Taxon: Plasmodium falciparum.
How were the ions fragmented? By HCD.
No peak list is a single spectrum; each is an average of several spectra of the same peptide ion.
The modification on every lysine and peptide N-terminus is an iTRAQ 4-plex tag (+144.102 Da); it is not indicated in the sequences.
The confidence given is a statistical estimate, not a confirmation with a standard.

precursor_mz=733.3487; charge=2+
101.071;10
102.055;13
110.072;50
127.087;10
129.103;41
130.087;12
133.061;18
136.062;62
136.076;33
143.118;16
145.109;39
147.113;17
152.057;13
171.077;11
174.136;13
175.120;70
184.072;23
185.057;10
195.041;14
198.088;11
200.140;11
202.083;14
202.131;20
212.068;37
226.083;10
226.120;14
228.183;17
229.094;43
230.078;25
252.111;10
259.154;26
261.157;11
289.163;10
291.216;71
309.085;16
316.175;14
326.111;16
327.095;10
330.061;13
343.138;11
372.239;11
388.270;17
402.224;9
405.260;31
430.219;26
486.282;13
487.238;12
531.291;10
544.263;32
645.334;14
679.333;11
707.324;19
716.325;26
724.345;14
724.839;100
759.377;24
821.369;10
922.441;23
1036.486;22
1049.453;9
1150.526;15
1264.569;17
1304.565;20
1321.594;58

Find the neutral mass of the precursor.
Multiplying (m/z − 1.00728) by 2 gives a neutral mass of 1464.683 Da.

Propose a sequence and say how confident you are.
GNNNYNNNLER
Match probability: 99%
Next best: n/a

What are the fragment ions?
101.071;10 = ?
102.055;13 = E immonium
110.072;50 = ?
127.087;10 = ?
129.103;41 = ?
130.087;12 = ?
133.061;18 = ?
136.062;62 = ?
136.076;33 = Y immonium
143.118;16 = ?
145.109;39 = cleaved tag
147.113;17 = ?
152.057;13 = ?
171.077;11 = ?
174.136;13 = a1
175.120;70 = y1
184.072;23 = ?
185.057;10 = ?
195.041;14 = ?
198.088;11 = ?
200.140;11 = ?
202.083;14 = ?
202.131;20 = b1
212.068;37 = ?
226.083;10 = ?
226.120;14 = ?
228.183;17 = ?
229.094;43 = ?
230.078;25 = ?
252.111;10 = ?
259.154;26 = ?
261.157;11 = ?
289.163;10 = ?
291.216;71 = ?
309.085;16 = ?
316.175;14 = b2
326.111;16 = ?
327.095;10 = ?
330.061;13 = ?
343.138;11 = int. NNN
372.239;11 = ?
388.270;17 = ?
402.224;9 = a3
405.260;31 = ?
430.219;26 = b3
486.282;13 = ?
487.238;12 = ?
531.291;10 = y4
544.263;32 = b4
645.334;14 = y5
679.333;11 = a5
707.324;19 = b5
716.325;26 = ?
724.345;14 = p-H2O 2+
724.839;100 = p-NH3 2+
759.377;24 = y6
821.369;10 = b6
922.441;23 = y7
1036.486;22 = y8
1049.453;9 = b8
1150.526;15 = y9
1264.569;17 = y10
1304.565;20 = ?
1321.594;58 = ?

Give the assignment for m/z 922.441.
m/z 922.441 is identified as y7, representing the last 7 residues (YNNNLER), charge 1+.